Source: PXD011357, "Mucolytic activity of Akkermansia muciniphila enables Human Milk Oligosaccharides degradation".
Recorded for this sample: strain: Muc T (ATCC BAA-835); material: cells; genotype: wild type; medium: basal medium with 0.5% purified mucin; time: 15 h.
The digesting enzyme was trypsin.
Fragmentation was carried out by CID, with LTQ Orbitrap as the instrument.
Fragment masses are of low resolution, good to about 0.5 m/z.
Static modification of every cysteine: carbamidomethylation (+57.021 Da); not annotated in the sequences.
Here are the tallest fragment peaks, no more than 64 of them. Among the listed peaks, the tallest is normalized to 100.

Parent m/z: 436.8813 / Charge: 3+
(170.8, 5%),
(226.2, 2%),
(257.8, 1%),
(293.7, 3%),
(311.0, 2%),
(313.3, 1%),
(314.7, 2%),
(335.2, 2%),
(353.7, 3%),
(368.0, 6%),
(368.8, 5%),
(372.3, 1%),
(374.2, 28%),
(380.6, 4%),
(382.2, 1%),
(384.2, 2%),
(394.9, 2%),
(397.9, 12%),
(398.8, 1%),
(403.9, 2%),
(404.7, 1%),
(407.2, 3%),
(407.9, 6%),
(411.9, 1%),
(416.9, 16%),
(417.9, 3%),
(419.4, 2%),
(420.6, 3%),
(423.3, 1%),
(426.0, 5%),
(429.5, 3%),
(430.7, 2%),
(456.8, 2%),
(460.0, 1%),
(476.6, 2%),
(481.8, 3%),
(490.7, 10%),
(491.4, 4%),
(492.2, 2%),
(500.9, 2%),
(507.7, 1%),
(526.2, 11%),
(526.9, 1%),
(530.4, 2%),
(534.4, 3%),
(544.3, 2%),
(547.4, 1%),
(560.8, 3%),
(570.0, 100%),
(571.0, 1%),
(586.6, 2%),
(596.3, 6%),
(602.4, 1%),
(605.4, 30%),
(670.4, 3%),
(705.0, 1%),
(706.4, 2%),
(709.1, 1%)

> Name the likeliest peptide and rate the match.
1) VASAEQHPQADR [confident]

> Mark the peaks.
* 490.7 = y(8)^2
* 526.2 = y(9)^2
* 570.0 = y(10)^2
* 605.4 = y(11)^2
* 397.9 = y(11)-H2O^3

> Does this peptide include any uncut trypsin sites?
Count: 0.

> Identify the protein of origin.
Phenylalanine--tRNA ligase beta subunit (pheT, B2UP38), residues 51 to 62.

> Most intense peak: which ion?
The identity of the m/z 570.0 peak is y(10)^2: the last 10 residues (SAEQHPQADR), charge 2+.

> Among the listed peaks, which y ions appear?
y8, y9, y10 and y11.